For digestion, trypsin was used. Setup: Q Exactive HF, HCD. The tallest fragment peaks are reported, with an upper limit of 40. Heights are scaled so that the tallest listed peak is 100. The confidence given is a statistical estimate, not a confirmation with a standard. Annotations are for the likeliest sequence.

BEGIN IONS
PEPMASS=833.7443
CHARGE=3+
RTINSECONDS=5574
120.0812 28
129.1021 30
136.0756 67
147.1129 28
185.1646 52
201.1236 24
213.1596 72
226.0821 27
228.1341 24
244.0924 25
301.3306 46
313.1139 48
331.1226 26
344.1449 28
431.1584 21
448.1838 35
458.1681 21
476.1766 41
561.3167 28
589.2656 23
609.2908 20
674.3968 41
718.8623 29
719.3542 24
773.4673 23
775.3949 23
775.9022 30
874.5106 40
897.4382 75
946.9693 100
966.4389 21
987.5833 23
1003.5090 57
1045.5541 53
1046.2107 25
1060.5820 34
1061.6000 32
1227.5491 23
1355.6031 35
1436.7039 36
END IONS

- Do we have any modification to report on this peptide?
  No.

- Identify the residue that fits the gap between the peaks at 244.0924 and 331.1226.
  The residue mass of serine (S) is 87.0320, which matches the gap of 87.0302.

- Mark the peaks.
  y1-H2O+ 129.10, Y immonium 136.08, y1+ 147.11, TV internal 201.12, b2-H2O+ 226.08, IN internal 228.13, b2+ 244.09, b3-H2O+ 313.11, b3+ 331.12, VED internal 344.14, b4-H2O+ 476.18, y5+ 561.32, b5-H2O+ 589.27, y6+ 674.40, y14++ 718.86, y7+ 773.47, y15++ 775.39, y15++ isotope 775.90, y8+ 874.51, y17++ 897.44, y18++ 946.97, y9+ 987.58, y19++ 1003.51, y14+ 1436.70

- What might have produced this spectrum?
  ENSYIVEDICSGSDLTVINSGRK
Confidence in the match: 90%
Another precursor seems to contribute: VLVGANFEEVAFDEK (2+, m/z 833.92): b2+ 213.16, y5+ 609.29, y8+ 966.44, y10+ 1227.55, y12+ 1355.60